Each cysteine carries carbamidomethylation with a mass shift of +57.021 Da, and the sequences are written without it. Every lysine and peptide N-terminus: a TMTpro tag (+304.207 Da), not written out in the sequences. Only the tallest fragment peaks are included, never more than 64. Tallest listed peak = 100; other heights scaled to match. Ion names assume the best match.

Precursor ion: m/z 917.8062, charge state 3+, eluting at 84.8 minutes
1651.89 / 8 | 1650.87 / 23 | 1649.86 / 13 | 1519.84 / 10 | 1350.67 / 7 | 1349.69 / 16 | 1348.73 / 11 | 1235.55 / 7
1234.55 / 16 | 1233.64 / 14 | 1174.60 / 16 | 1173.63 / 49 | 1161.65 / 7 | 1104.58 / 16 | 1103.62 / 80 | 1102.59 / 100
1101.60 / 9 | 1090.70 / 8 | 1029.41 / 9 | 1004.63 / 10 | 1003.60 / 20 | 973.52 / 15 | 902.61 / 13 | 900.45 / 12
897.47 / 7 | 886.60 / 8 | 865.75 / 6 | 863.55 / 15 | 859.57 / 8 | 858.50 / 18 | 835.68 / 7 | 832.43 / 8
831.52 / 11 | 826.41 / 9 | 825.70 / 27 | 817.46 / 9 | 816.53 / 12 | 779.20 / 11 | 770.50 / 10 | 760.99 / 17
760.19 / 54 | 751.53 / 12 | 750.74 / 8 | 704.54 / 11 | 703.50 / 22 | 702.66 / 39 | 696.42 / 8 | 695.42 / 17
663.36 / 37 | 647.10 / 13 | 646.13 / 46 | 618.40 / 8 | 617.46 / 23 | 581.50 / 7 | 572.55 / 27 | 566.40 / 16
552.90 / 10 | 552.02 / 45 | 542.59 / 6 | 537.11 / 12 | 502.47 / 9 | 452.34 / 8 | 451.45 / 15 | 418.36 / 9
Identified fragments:
y1 +K: 451.45
y2 +D: 566.40
y3 +E: 695.42
y4 +Y: 858.50
y6 +PF: 1102.59
y6(2+): 552.02
y7 +M: 1233.64
y7(2+): 617.46
y8 +D: 1348.73
b1 +I: 418.36
b7: 902.61
b8 +T: 1003.60
b8(2+): 502.47
b9 +S: 1090.70
b10 +A: 1161.65
b10(2+): 581.50
b11(2+) +E: 646.13
b12(2+) +L: 702.66
b13(2+) +D: 760.19
b14 +M: 1649.86
b14(2+): 825.70
b17(2+) +PFY: 1029.41
b10-H2O(2+): 572.55
b14-H2O(2+): 816.53
b6 or y11(2+): 831.52
y3 iso1: 696.42
y4 iso1: 859.57
b8 iso1: 1004.63
y6 iso1: 1103.62
Interpretation: IEGVGAATSAELDMPFYEDK
Assignment confidence: high, 99%
PTMs: only the fixed ones; Elemental formula: C110[13C]14H193N23[15N]4O40S; Matched intensity: 60%; Backbone bonds with an ion: 13 of 19; Protein match: Microtubule-associated protein 2 (MAP2, P11137); Location: 547-566; Species: Homo sapiens; Precursor neutral mass: 2750.397 Da

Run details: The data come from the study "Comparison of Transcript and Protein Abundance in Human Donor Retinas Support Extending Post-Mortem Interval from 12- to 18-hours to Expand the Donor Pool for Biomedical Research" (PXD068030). The sample originates from Homo sapiens. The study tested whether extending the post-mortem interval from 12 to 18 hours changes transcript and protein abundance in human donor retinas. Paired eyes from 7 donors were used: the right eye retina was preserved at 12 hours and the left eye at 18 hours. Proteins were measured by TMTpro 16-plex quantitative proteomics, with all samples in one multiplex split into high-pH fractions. Recorded for this sample: material: retina (macular punch inferior to fovea); mixed in multiplex: post-mortem interval 12 h and 18 h, 7 donors; fraction: high pH fraction 24% acetonitrile. The enzyme used for digestion was trypsin. The measurements used Orbitrap Eclipse as the mass spectrometer and CID for fragmentation. Fragment masses are of low resolution, good to about 0.5 m/z.